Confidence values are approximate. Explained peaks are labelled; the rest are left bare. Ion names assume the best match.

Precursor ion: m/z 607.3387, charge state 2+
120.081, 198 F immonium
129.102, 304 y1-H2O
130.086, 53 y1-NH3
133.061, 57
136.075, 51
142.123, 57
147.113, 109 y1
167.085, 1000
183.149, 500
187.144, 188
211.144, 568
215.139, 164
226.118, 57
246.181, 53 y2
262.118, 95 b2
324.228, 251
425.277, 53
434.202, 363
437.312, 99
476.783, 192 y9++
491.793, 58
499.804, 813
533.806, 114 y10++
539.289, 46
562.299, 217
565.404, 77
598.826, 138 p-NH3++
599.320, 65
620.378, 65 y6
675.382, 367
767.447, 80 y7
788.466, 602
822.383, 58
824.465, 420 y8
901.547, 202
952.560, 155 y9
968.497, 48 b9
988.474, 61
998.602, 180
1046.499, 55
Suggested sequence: FNKGFGFGLVK (prob. 99%)
PTMs: none
Elemental formula: C60H88N14O13
Mass error: -2.2 ppm
Bond coverage: 7 of 10
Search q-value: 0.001
Protein's organism: Homo sapiens
Precursor neutral mass: 1212.663 Da
Peptide ends: one end was not made by the enzyme

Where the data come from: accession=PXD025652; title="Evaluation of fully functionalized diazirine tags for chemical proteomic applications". The biological material was derived from Homo sapiens. The protease used was trypsin. Fragmentation was carried out by HCD, with Orbitrap Fusion Lumos as the instrument.